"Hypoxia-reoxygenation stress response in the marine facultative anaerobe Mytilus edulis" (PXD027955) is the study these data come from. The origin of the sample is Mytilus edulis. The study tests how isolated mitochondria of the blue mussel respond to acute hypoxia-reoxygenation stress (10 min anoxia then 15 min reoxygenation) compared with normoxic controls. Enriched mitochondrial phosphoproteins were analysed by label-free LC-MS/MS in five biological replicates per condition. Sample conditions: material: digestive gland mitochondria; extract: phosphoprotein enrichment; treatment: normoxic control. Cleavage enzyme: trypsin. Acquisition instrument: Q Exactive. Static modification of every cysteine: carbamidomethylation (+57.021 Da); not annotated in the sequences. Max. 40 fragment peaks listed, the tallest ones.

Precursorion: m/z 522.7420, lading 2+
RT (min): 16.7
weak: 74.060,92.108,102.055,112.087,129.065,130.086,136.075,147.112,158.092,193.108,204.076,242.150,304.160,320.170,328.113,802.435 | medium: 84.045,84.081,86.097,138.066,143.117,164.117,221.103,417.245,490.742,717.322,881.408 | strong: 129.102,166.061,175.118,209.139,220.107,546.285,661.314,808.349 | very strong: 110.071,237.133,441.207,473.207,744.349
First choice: VHM[+15.9949]N[+0.9840]ELER
Confidence: firm, 99%
Theoretical neutral mass: 1043.4706 Da
Cleavages seen: 7 of 7
Species: Mytilus edulis
Residues whose order the peaks leave open: none
Fragment assignments:
| m/z | ion |
|---|---|
| 175.118 | y(1) |
| 304.160 | y(2) |
| 417.245 | y(3) |
| 546.285 | y(4) |
| 661.314 | y(5) |
| 808.349 | y(6) |
| 473.207 | y(7)^2 |
| 237.133 | b(2) |
| 158.092 | y(1)-17 |
| 744.349 | y(6)-64 |
| 881.408 | y(7)-64 |
| 441.207 | y(7)-64^2 |
| 320.170 | b(3)-64 |
| 209.139 | a(2) |
| 490.742 | precursor-64^2 |
| 84.045 | imm(E-18) |
| 86.097 | imm(L/I) |
| 102.055 | imm(E) |
| 110.071 | imm(H) |
| 112.087 | imm(R-17) |